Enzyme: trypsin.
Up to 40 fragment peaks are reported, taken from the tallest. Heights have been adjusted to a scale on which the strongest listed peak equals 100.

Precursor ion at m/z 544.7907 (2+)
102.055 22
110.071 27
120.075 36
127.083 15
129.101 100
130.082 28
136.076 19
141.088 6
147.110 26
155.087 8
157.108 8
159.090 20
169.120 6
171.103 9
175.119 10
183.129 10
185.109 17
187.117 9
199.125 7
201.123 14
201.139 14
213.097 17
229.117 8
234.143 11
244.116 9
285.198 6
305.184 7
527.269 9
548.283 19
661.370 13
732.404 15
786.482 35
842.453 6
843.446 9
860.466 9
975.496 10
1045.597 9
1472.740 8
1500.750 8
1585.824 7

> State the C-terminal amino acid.
Lysine [K].

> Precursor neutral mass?
The expression (m/z − 1.00728) × 2 evaluates to 1087.567 Da.

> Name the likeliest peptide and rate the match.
{"LDQAIGWASK": "secure"}

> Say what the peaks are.
y1-H2O 129.101, y1 147.110, immonium W 159.090, a2 201.123, b2 229.117, y2 234.143, y3 305.184, y5 548.283, y6 661.370, y7 732.404, y8-H2O 842.453, y8-NH3 843.446, y8 860.466, y9 975.496

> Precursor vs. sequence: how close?
The calculated m/z comes out at 544.7904, for an error of +0.6 ppm.